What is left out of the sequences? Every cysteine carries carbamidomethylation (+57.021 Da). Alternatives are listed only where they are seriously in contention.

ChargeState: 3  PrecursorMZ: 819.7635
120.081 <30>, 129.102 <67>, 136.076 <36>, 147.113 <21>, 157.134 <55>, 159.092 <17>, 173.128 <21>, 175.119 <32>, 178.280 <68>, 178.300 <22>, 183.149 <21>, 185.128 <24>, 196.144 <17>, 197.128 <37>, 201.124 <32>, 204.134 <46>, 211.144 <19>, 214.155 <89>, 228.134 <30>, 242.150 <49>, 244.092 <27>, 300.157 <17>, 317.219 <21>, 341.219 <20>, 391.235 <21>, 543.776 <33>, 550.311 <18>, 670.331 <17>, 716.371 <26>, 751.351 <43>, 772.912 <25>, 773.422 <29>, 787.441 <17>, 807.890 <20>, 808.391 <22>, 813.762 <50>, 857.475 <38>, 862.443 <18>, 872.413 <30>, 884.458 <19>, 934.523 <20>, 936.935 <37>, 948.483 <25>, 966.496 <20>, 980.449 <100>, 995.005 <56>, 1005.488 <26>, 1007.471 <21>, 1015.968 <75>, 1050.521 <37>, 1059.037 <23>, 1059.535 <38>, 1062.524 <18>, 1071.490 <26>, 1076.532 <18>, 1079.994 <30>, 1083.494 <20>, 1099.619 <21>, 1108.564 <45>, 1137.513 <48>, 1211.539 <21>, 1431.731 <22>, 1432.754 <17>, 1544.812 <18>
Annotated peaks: {"147.11": "y1", "204.13": "y2", "317.22": "y3", "1099.62": "y10", "550.31": "y10²⁺", "1431.73": "y13", "716.37": "y13²⁺", "1544.81": "y14", "772.91": "y14²⁺", "966.50": "y17²⁺", "995.01": "y18²⁺", "1059.04": "y19²⁺", "1108.56": "y20²⁺", "242.15": "b2", "341.22": "b3", "129.10": "y1-H2O", "1050.52": "y19-NH3²⁺", "948.48": "b17-NH3²⁺", "1005.49": "b18-H2O²⁺", "1062.52": "b19-NH3²⁺", "214.16": "a2", "813.76": "parent-H2O³⁺", "670.33": "PGRLMD internal", "1059.54": "y19²⁺+i"}
Possible sequences: {"QIVQGCNILCATPGRLMDIIGK": 0.90}
Explained intensity: 39%; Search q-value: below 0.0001; Protein: ATP-dependent RNA helicase DDX4 (Ddx4, Q61496); Protein positions: 384-405; Species: Mus musculus; Stretches of unproven order: Q1-I2, C6-I8, C10-T12, P13-I19

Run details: The origin of the sample is Mus musculus. Cleaved with trypsin. The peptide ions were fragmented by HCD; the mass spectrometer was LTQ Orbitrap Elite.